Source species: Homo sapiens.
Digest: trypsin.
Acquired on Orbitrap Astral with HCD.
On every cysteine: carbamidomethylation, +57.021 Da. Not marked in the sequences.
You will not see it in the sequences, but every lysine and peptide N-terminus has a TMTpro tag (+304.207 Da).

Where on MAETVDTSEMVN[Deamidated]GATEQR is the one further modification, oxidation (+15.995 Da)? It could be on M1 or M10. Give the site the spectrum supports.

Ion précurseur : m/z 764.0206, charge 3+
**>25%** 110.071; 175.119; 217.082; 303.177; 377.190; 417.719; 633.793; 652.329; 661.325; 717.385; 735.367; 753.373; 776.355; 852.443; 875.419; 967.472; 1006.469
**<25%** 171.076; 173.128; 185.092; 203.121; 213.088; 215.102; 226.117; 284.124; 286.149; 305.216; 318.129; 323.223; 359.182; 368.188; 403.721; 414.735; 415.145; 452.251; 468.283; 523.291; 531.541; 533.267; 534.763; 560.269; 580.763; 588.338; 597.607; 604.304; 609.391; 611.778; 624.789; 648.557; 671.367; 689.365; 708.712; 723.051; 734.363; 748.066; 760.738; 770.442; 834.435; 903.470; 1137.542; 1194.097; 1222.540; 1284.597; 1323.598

It sits on M1: M[Oxidation]AETVDTSEMVN[Deamidated]GATEQR. Modification at M1 explains b3 at 652.329, b4 at 753.373 and b5 at 852.443; modification at M10 does not.

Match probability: 99%
Fragment ions: y1 at 175.119; y2 at 303.177; y4 at 533.267; y5 at 604.304; y6 at 661.325; y7 at 776.355; y8 at 875.419; y9 at 1006.469; y11 at 1222.540; y11++ at 611.778; y12 at 1323.598; b1 at 452.251; b2 at 523.291; b3 at 652.329; b4 at 753.373; b5 at 852.443; b6 at 967.472; b9 at 1284.597; y2-NH3 at 286.149; b4-H2O at 735.367; b5-H2O at 834.435; b6-CH4SO at 903.470; b8-H2O at 1137.542; internal-VD at 215.102; internal-DT at 217.082; internal-TSE at 318.129; tag ion at 305.216